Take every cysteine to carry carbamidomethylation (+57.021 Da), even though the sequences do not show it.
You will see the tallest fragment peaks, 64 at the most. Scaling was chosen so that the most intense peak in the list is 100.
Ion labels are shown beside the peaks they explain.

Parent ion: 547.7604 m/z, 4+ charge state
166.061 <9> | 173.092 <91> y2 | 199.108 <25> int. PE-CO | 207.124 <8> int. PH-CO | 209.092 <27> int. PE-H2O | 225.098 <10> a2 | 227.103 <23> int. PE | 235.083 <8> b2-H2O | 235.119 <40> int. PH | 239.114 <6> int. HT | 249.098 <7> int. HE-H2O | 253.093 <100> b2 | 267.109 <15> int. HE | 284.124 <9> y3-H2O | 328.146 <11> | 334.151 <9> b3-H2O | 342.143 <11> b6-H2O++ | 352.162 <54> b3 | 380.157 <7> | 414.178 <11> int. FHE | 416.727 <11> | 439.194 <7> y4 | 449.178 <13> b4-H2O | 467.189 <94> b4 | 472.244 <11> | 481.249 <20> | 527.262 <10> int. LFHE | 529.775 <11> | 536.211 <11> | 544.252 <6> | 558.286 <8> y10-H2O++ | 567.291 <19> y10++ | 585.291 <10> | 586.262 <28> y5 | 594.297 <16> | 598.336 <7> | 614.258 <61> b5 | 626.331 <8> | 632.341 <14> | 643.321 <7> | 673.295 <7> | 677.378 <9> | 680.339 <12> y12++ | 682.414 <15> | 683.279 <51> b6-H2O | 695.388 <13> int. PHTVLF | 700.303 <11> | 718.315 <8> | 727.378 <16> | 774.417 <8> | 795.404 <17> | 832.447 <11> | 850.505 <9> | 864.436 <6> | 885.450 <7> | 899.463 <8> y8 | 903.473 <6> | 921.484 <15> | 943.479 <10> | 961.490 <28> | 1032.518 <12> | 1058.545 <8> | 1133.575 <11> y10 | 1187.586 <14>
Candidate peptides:
  DHVDFSQPEPHTVLFHEPG (confidence 99%)
Modified residues: none; Molecular formula: C99H138N26O31; Error: +4.7 ppm; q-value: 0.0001; Taxon: Mus musculus; Precursor neutral mass: 2187.012 Da; Residues the ladder does not order: D1-H2, S6-Q7, P8-E9, P10-H11, T12-L14, H16-E17, P18-G19

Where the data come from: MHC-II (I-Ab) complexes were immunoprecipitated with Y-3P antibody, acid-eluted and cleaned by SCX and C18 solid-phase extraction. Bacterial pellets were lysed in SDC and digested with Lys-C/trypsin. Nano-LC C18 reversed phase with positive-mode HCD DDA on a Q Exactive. Digestion enzyme: none used. Spectra were acquired on Q Exactive.